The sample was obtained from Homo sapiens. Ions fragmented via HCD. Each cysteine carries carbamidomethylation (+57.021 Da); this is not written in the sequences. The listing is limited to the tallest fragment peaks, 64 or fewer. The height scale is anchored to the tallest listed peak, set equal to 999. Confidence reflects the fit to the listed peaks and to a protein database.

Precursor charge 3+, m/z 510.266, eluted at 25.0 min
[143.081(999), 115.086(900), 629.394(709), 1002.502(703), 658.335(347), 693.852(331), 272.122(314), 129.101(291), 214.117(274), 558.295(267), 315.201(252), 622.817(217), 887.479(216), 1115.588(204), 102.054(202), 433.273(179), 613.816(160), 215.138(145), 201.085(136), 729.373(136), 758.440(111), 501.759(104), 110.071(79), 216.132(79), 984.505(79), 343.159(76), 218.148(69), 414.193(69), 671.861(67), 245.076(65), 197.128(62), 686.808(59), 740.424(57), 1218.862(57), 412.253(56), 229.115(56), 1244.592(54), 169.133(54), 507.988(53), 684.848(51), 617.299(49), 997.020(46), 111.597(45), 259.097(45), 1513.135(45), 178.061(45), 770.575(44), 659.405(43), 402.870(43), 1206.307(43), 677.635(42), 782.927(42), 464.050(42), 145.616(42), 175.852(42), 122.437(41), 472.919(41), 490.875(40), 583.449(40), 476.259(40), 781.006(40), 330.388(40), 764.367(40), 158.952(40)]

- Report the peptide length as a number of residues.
  The peptide has 14 residues.

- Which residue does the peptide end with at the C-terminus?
  It is lysine (K).

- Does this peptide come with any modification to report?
  Yes (carbamylation on the N-terminus).

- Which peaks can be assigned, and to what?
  [(218.148, "y2"), (433.273, "y4"), (629.394, "y6"), (315.201, "y6^2"), (758.440, "y7"), (887.479, "y8"), (1002.502, "y9"), (501.759, "y9^2"), (1115.588, "y10"), (558.295, "y10^2"), (622.817, "y11^2"), (658.335, "y12^2"), (693.852, "y13^2"), (143.081, "b1"), (214.117, "b2"), (414.193, "b4"), (129.101, "y1-H2O"), (740.424, "y7-H2O"), (613.816, "y11-H2O^2"), (684.848, "y13-H2O^2"), (115.086, "a1"), (169.133, "PV-CO internal"), (197.128, "PV internal"), (201.085, "AE internal"), (216.132, "SK internal"), (229.115, "ID internal"), (245.076, "DE internal"), (272.122, "AAE internal"), (412.253, "PVSK internal"), (102.054, "immonium E")]

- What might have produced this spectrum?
    [Carbamyl]-VAAEIDEEPVSKAK [99%]